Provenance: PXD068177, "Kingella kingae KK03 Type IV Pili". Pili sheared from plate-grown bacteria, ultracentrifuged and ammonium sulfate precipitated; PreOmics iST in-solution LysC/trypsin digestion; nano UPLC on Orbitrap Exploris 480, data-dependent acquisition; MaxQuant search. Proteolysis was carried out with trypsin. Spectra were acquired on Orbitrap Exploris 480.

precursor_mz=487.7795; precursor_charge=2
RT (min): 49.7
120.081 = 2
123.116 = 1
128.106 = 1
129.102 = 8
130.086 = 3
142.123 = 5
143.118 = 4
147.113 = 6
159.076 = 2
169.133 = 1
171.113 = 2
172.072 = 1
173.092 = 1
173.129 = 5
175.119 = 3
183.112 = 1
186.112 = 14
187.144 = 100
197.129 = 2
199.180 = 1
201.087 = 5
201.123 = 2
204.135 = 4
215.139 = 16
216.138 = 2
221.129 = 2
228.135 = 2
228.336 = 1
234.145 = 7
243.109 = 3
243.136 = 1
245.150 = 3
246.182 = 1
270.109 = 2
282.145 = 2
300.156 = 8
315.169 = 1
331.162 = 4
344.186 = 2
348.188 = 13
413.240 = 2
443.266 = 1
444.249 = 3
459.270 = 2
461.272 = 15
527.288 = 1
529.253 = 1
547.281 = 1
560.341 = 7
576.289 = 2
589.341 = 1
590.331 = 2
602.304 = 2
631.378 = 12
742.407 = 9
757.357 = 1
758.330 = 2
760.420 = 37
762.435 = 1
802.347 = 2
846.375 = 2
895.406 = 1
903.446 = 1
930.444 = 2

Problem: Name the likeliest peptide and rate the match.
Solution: TIEAVLNSK, probability 99%

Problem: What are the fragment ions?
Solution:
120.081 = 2 [?]
123.116 = 1 [?]
128.106 = 1 [?]
129.102 = 8 [y1-H2O]
130.086 = 3 [y1-NH3]
142.123 = 5 [?]
143.118 = 4 [int. AV-CO]
147.113 = 6 [y1]
159.076 = 2 [?]
169.133 = 1 [?]
171.113 = 2 [int. AV]
172.072 = 1 [?]
173.092 = 1 [int. EA-CO]
173.129 = 5 [?]
175.119 = 3 [?]
183.112 = 1 [?]
186.112 = 14 [?]
187.144 = 100 [a2]
197.129 = 2 [b2-H2O]
199.180 = 1 [?]
201.087 = 5 [int. EA]
201.123 = 2 [?]
204.135 = 4 [?]
215.139 = 16 [b2]
216.138 = 2 [y2-H2O]
221.129 = 2 [?]
228.135 = 2 [int. LN]
228.336 = 1 [?]
234.145 = 7 [y2]
243.109 = 3 [?]
243.136 = 1 [int. IE]
245.150 = 3 [?]
246.182 = 1 [?]
270.109 = 2 [?]
282.145 = 2 [int. EAV-H2O]
300.156 = 8 [int. EAV]
315.169 = 1 [int. LNS]
331.162 = 4 [y3-NH3]
344.186 = 2 [b3]
348.188 = 13 [y3]
413.240 = 2 [int. IEAV]
443.266 = 1 [y4-H2O]
444.249 = 3 [y4-NH3]
459.270 = 2 [?]
461.272 = 15 [y4]
527.288 = 1 [?]
529.253 = 1 [?]
547.281 = 1 [?]
560.341 = 7 [y5]
576.289 = 2 [?]
589.341 = 1 [?]
590.331 = 2 [?]
602.304 = 2 [?]
631.378 = 12 [y6]
742.407 = 9 [y7-H2O]
757.357 = 1 [?]
758.330 = 2 [?]
760.420 = 37 [y7]
762.435 = 1 [?]
802.347 = 2 [?]
846.375 = 2 [?]
895.406 = 1 [?]
903.446 = 1 [?]
930.444 = 2 [?]

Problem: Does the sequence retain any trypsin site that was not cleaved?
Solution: Missed sites: 0.

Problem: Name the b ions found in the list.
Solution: b2 and b3.

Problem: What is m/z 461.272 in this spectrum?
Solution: That peak, m/z 461.272, is y4: the last 4 residues (LNSK), charge 1+.